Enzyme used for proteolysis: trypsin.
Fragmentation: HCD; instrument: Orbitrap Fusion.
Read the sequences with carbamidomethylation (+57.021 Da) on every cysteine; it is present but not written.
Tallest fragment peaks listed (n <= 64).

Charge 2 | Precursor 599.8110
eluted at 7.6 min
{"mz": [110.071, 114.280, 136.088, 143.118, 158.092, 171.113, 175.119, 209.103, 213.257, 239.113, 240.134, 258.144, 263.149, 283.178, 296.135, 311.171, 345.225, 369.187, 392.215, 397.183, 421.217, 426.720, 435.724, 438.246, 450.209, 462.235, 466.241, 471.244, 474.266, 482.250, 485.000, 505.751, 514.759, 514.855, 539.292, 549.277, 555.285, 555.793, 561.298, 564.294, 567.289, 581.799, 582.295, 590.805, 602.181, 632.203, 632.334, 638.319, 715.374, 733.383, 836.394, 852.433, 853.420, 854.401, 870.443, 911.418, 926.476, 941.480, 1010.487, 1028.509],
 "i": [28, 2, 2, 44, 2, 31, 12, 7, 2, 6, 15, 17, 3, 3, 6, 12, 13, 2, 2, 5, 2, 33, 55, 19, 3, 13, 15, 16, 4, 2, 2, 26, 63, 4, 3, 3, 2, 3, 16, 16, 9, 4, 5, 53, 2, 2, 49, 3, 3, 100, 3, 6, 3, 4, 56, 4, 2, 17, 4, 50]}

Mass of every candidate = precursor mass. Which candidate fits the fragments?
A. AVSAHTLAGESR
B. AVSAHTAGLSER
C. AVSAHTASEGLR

C = AVSAHTASEGLR.

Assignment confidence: confident
Peaks accounted for: 733.383: y7 | 514.759: y10^2+ | 870.443: y8 | 435.724: y8^2+ | 590.805: p-18^2+ | 1028.509: y10 | 632.334: y6 | 143.118: a2 | 426.720: y8-18^2+ | 171.113: b2 | 110.071: immonium H | 505.751: y10-18^2+ | 438.246: a5 | 941.480: y9 | 258.144: b3 | 471.244: y9^2+ | 564.294: y11^2+ | 561.298: y5 | 466.241: b5 | 240.134: b3-18 | 345.225: y3 | 462.235: y9-18^2+ | 311.171: b4-18 | 175.119: y1 | 567.289: b6 | 209.103: int(AH) | 852.433: y8-18 | 296.135: int(SAH) | 239.113: int(HT) | 397.183: int(SAHT) | 854.401: b9 | 911.418: b10 | 474.266: y4 | 853.420: y8-17 | 715.374: y7-18 | 549.277: b6-18 | 836.394: b9-18 | 539.292: a6 | 638.319: b7 | 555.285: y11-18^2+ | 158.092: y1-17